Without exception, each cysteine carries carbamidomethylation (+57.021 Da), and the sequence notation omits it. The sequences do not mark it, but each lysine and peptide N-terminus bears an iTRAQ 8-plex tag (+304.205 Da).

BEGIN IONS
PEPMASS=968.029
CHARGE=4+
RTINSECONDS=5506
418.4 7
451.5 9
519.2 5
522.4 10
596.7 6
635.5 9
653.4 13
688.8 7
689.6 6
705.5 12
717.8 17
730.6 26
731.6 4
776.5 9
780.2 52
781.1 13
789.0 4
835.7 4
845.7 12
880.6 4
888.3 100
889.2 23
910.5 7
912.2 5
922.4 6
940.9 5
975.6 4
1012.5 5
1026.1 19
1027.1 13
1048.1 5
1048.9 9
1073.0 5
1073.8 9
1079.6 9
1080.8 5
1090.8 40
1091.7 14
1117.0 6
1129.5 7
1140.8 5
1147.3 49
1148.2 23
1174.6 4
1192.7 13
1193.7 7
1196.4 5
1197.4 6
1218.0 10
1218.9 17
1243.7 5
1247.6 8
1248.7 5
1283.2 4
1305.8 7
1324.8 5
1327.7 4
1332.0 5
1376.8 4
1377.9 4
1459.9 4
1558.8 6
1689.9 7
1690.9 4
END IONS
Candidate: LSTVASTDILATVLEEM(ox)PPFPERESSILAK
How sure: 99%
Other candidates: none close
Elemental formula: C158[13C]14H286N40[15N]2O55S
Theoretical neutral mass: 3868.1005 Da
Intensity explained: 63%
Bonds covered: 16 of 29
Source protein: AP-2 complex subunit alpha-2 (Ap2a2, P18484)
Order not shown by the fragments: S2-V4, S6-D8, T12-V13, E16-M17, P18-F20, P21-S25, S26-I27
Ion assignments:
  451.5 y1 +K
  522.4 y2 +A
  635.5 y3 +L
  835.7 y5 +SI
  717.8 y10++
  888.3 y13++ +PPF
  1026.1 y15++ +EM(ox)
  1090.8 y16++ +E
  1147.3 y17++ +L
  418.4 b1 +L
  705.5 b4 +STV
  776.5 b5 +A
  1079.6 b8 +STD
  1192.7 b9 +I
  1305.8 b10 +L
  653.4 b10++
  1376.8 b11 +A
  845.7 b14++ +TVL
  1048.1 b17++ +EEM(ox)
  1218.9 b20++ +PPF
  730.6 y4-H2O
  1459.9 b12-H2O
  780.2 b13-H2O++
  1080.8 b8 iso1
  1193.7 b9 iso1
  1377.9 b11 iso1

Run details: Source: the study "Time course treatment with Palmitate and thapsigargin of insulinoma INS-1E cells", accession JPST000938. Biological source: Rattus rattus. Proteins digested, iTRAQ 8-plex labelled, pooled, fractionated by liquid chromatography (fractions each run separately), analysed by LC-MS/MS on LTQ Orbitrap Velos. Conditions of this sample: material: INS-1E insulinoma cells; strain: INS-1E. Proteins were proteolysed with trypsin. MS/MS on LTQ Orbitrap Velos, fragmentation by CID. Expect fragment mass errors of up to 0.5 m/z.